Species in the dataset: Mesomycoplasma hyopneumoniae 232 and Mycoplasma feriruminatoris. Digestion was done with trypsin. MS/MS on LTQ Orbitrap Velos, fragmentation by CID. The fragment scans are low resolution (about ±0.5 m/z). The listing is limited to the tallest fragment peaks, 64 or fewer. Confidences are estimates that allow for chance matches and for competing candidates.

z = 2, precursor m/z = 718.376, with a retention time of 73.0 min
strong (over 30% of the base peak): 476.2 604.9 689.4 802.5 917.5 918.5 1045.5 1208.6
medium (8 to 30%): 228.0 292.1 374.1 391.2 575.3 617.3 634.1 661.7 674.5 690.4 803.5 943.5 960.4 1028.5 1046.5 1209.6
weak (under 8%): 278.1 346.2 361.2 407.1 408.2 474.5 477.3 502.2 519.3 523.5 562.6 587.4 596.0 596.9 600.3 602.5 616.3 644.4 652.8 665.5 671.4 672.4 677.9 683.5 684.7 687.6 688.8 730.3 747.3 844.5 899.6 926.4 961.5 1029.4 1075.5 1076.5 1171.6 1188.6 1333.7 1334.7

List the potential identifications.
#1 LNYQDLNVDLTK [0.99]

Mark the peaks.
[(228.0, "b2"), (361.2, "y3"), (374.1, "b3-NH3"), (391.2, "b3"), (476.2, "y4"), (477.3, "y4 iso1"), (502.2, "b4-NH3"), (519.3, "b4"), (575.3, "y5"), (604.9, "y10 2+"), (616.3, "b5-H2O"), (617.3, "b5-NH3"), (634.1, "b5"), (661.7, "y11 2+"), (671.4, "y6-H2O"), (672.4, "y6-NH3"), (689.4, "y6"), (690.4, "y6 iso1"), (730.3, "b6-NH3"), (747.3, "b6"), (802.5, "y7"), (803.5, "y7 iso1"), (844.5, "b7-NH3"), (917.5, "y8"), (918.5, "y8 iso1"), (943.5, "b8-NH3"), (960.4, "b8"), (961.5, "b8 iso1"), (1028.5, "y9-NH3"), (1029.4, "y9-NH3 iso1"), (1045.5, "y9"), (1046.5, "y9 iso1"), (1075.5, "b9"), (1171.6, "b10-NH3"), (1188.6, "b10"), (1208.6, "y10"), (1209.6, "y10 iso1")]

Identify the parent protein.
DUF1410 domain-containing protein (mhp447, Q600K8, Mesomycoplasma hyopneumoniae), residues 80 to 91.

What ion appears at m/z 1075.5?
m/z 1075.5 is due to b9, that is, the first 9 residues (LNYQDLNVD), charge 1+.

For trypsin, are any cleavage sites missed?
Missed cleavages: none.